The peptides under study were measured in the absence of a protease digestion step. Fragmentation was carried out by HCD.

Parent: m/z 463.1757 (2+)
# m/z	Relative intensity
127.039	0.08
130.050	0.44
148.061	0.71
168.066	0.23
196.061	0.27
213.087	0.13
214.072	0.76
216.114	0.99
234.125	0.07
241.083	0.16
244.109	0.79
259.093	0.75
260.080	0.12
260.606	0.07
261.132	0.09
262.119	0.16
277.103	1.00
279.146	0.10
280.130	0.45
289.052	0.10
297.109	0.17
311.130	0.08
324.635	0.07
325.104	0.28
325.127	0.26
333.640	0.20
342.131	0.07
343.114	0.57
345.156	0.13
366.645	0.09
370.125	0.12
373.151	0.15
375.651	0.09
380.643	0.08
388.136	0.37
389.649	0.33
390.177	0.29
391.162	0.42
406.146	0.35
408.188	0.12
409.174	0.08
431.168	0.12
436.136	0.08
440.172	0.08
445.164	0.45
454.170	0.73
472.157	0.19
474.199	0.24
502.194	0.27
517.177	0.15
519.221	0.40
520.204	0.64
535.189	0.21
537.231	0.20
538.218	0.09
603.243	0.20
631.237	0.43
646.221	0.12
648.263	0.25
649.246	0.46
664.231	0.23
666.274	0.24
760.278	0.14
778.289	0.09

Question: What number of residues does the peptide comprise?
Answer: Its length is 8 residues.

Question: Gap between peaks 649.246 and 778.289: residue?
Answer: Between the peaks lies a gap of 129.043, matching glutamate (E), for which the residue mass is 129.043.

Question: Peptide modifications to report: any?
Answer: No reportable modification.

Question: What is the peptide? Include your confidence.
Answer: {"FGGEEEEE": "very high"}

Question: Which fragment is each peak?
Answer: 130.050 (y1-H2O), 148.061 (y1), 234.125 (a3), 244.109 (b3-H2O), 259.093 (y2-H2O), 262.119 (b3), 277.103 (y2), 373.151 (b4-H2O), 388.136 (y3-H2O), 391.162 (b4), 406.146 (y3), 454.170 (precursor-H2O²⁺), 502.194 (b5-H2O), 517.177 (y4-H2O), 520.204 (b5), 535.189 (y4), 631.237 (b6-H2O), 646.221 (y5-H2O), 649.246 (b6), 664.231 (y5), 760.278 (b7-H2O), 778.289 (b7)

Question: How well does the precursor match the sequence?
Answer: The error is +2.1 ppm relative to the theoretical m/z of 463.1747.

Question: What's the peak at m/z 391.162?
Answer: Assignment for m/z 391.162: b4, i.e. the first 4 residues (FGGE), charge 1+.

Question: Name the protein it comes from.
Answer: Cysteine/serine-rich nuclear protein 1 (CSRNP1, Q96S65), residues 402 to 409.

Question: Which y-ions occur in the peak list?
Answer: y1, y2, y3, y4 and y5.